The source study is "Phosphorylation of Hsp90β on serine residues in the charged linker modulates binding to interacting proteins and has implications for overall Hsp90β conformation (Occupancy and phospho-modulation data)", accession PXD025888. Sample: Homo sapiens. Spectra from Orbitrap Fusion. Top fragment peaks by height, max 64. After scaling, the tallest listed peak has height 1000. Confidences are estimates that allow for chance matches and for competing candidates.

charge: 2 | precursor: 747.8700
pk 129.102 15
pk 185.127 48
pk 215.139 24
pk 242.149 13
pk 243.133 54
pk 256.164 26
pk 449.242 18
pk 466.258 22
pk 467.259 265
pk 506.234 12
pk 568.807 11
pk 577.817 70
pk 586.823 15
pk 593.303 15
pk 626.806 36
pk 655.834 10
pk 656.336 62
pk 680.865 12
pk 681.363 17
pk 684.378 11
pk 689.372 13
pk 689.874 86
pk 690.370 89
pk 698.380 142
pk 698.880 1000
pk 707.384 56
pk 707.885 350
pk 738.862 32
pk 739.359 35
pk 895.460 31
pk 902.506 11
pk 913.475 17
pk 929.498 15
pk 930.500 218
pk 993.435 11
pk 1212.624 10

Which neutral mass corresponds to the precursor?
(m/z − 1.00728) × 2 = 1493.725 Da.

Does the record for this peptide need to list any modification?
Yes, it bears a heavy SILAC label on R7, phosphorylation on S9 and a heavy SILAC label on R13.

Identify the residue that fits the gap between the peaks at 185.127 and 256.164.
That is a gap of 71.037, so it matches alanine (A) (residue mass 71.037).

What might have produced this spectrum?
  LELQGPR(+10.01)GS(+79.97)PNAR(+10.01) - 0.99

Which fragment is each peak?
185.13	y1
215.14	a2
242.15	int(LQ)
243.13	b2
256.16	y2
449.24	y4-H2O
467.26	y4
506.23	y9^2
577.82	y11-H3PO4^2
593.30	y6-H3PO4
626.81	y11^2
698.88	precursor-H3PO4^2
738.86	precursor-H2O^2
739.36	precursor-NH3^2
930.50	b9-H3PO4
1212.62	b12-H3PO4

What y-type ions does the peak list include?
y1, y2, y4, y9 and y11.

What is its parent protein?
Nucleolin (NCL, P19338), residues 555 to 567.

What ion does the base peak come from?
The peak at m/z 698.880 comes from precursor-H3PO4^2, that is, the whole peptide after loss of phosphoric acid.

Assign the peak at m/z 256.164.
m/z 256.164 = y2; the last 2 residues (AR), charge 1+.